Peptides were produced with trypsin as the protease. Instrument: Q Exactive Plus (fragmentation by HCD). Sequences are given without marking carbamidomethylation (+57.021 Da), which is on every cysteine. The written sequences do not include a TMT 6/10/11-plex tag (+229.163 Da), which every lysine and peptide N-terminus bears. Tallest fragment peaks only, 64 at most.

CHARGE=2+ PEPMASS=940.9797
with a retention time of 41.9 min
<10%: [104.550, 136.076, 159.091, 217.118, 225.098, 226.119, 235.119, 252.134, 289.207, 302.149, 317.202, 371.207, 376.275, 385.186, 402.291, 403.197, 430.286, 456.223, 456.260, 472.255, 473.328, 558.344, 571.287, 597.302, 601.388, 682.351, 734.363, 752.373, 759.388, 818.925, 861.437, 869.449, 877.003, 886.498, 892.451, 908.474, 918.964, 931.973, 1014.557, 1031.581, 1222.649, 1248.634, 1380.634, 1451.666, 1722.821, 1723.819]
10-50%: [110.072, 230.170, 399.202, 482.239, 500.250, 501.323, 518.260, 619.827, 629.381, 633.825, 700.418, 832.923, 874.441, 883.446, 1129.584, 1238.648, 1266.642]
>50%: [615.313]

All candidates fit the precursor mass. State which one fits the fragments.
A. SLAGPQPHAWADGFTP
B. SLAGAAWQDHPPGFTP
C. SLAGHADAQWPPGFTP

B.

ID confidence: 99%
Fragment matches: 217.118 y2 | 518.260 y5 | 615.313 y6 | 752.373 y7 | 1380.634 y13 | 1451.666 y14 | 317.202 b1 | 430.286 b2 | 501.323 b3 | 558.344 b4 | 629.381 b5 | 700.418 b6 | 886.498 b7 | 1014.557 b8 | 1129.584 b9 | 1266.642 b10 | 633.825 b10^2 | 682.351 b11^2 | 759.388 b13^2 | 832.923 b14^2 | 883.446 b15^2 | 403.197 y4-H2O | 500.250 y5-H2O | 597.302 y6-H2O | 734.363 y7-H2O | 1248.634 b10-H2O | 874.441 b15-H2O^2 | 289.207 a1 | 402.291 a2 | 473.328 a3 | 601.388 a5 | 1238.648 a10 | 931.973 p-H2O^2 | 235.119 internal-HP | 252.134 internal-PPG | 302.149 internal-PGF | 399.202 internal-PPGF | 110.072 H immonium | 159.091 W immonium | 230.170 intact tag